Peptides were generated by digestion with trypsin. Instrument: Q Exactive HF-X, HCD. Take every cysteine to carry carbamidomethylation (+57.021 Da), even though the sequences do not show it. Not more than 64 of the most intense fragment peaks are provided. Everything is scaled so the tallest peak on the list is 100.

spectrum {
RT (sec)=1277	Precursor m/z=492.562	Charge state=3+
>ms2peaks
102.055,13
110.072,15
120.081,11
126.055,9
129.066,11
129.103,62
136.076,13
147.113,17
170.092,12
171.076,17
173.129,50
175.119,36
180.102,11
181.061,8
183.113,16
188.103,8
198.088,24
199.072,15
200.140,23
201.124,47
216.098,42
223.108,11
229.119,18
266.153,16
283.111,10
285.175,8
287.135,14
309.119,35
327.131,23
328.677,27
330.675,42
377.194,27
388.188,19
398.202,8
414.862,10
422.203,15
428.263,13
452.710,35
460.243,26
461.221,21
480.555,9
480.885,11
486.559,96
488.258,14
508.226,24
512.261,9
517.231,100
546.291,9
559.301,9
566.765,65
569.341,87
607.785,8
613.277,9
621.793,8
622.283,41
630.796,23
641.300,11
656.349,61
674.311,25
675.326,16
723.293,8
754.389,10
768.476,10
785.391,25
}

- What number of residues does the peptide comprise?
  Peptide length = 12 residues.

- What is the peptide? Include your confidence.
  QSQVEEDEERAR, 0.99

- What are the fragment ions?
  y1 at 175.119 | y4 2+ at 266.153 | y5 2+ at 330.675 | y6 2+ at 388.188 | y7 2+ at 452.710 | y8 2+ at 517.231 | y9 2+ at 566.765 | y10 2+ at 630.796 | y11 2+ at 674.311 | b2 at 216.098 | y8-H2O 2+ at 508.226 | y10-H2O 2+ at 621.793 | y10-NH3 2+ at 622.283 | b2-H2O at 198.088 | b2-NH3 at 199.072 | b3-NH3 at 327.131 | a2 at 188.103 | precursor-H2O 3+ at 486.559 | internal-VE-CO at 201.124 | internal-VE at 229.119 | E immonium at 102.055

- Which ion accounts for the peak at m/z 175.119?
  m/z 175.119: y1, the last residue (R), charge 1+.

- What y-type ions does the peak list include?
  y1, y4, y5, y6, y7, y8, y9, y10 and y11.

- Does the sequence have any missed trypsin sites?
  n = 1; after R10.

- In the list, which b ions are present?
  b2.